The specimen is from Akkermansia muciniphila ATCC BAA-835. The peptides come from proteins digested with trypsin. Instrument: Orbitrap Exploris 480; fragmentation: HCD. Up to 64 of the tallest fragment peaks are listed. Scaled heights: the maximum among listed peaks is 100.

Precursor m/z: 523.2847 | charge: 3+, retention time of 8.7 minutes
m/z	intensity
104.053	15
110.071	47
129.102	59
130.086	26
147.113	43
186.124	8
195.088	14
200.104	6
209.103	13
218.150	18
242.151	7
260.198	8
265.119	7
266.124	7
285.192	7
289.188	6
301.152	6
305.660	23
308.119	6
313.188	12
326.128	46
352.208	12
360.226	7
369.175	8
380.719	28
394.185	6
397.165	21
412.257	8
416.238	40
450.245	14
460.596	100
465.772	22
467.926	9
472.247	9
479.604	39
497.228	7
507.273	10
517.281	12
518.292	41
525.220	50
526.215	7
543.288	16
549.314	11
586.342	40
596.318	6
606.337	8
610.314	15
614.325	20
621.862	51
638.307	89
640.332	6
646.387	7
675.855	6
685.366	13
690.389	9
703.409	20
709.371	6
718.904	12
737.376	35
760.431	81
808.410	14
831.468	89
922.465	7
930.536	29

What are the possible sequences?
MGHAGAIVAGGKGTAAAK
Assignment confidence: 99%

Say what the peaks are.
147.113 = y1 +K; 218.150 = y2 +A; 289.188 = y3 +A; 360.226 = y4 +A; 518.292 = y6 +GT; 646.387 = y7 +K; 703.409 = y8 +G; 352.208 = y8^2; 760.431 = y9 +G; 380.719 = y9^2; 831.468 = y10 +A; 416.238 = y10^2; 930.536 = y11 +V; 465.772 = y11^2; 586.342 = y14^2 +GAI; 621.862 = y15^2 +A; 690.389 = y16^2 +H; 460.596 = y16^3; 718.904 = y17^2 +G; 479.604 = y17^3; 326.128 = b3 +MGH; 397.165 = b4 +A; 525.220 = b6 +GA; 638.307 = b7 +I; 737.376 = b8 +V; 808.410 = b9 +A; 640.332 = b15^2; 675.855 = b16^2 +A; 129.102 = y1-18; 130.086 = y1-17; 549.314 = y13-17^2; 308.119 = b3-18; 497.228 = a6; 610.314 = a7; 517.281 = precursor-18^3; 186.124 = internal GK; 195.088 = internal GH; 200.104 = internal AGA; 209.103 = internal HA; 242.151 = internal GAI; 266.124 = internal GHA; 301.152 = internal GTAA; 313.188 = internal AGAI; 104.053 = M immonium; 110.071 = H immonium